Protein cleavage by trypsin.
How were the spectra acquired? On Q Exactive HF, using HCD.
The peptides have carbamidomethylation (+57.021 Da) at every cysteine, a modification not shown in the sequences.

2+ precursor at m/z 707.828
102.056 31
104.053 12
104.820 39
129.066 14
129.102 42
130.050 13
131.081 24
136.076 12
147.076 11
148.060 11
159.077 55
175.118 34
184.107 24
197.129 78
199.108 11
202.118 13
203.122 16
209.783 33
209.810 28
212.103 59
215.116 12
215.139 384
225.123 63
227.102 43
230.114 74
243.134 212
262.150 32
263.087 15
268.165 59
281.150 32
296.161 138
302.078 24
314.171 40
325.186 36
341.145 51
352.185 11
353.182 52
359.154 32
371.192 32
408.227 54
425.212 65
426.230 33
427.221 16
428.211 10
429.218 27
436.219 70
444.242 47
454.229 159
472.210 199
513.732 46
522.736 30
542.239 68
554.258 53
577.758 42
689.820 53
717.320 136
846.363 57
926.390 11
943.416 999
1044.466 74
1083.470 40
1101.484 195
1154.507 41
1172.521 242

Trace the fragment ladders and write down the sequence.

The neutral mass of the precursor (m/z 707.828, 2+) is 1413.641 Da.

y ions read from the C-terminal end; the starting point is water plus a proton (19.018):
y1 175.118: +156.100 = R
y2 262.150: +87.032 = S
y3 425.212: +163.062 = Y
y4 554.258: +129.046 = E
y5 717.320: +163.062 = Y
y6 846.363: +129.043 = E
y7 943.416: +97.053 = P
y8 1044.466: +101.050 = T
y9 1101.484: +57.018 = G
y10 1172.521: +71.037 = A
Intact peptide (MH+) less the final y ion: 242.13 = a gap (could be E + L/I, or K + N, in either order)

b series, reading in from the N-terminus, initial value a proton (1.007):
b2 243.134: +242.127 = a gap (could be E + L/I, or K + N, in either order)
b3 314.171: +71.037 = A
b4 371.192: +57.021 = G

Reading, N- to C-terminus: <242.127>AGTPEYEYSR (unresolved stretches are given as masses).

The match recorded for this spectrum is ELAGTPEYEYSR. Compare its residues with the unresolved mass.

The gap of 242.127 is EL, calculated 242.127.
Calculated mass 1413.641 Da; observed 1413.641 Da.

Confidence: 99%
Ions assigned:
a_1 102.06
int. AG 129.07
int. GT-CO 131.08
immonium Y 136.08
int. GT 159.08
y_1 175.12
int. TP 199.11
int. AGT-H2O 212.10
a_2 215.14
b_2-H2O 225.12
int. PE 227.10
int. AGT 230.11
b_2 243.13
y_2 262.15
b_3-H2O 296.16
b_3 314.17
b_4-H2O 353.18
b_4 371.19
y_3 425.21
b_5-H2O 454.23
y_7++ 472.21
y_8-H2O++ 513.73
y_8++ 522.74
y_9-H2O++ 542.24
y_4 554.26
y_10-H2O++ 577.76
y_5 717.32
y_6 846.36
y_7-NH3 926.39
y_7 943.42
y_8 1044.47
y_9-H2O 1083.47
y_9 1101.48
y_10-H2O 1154.51
y_10 1172.52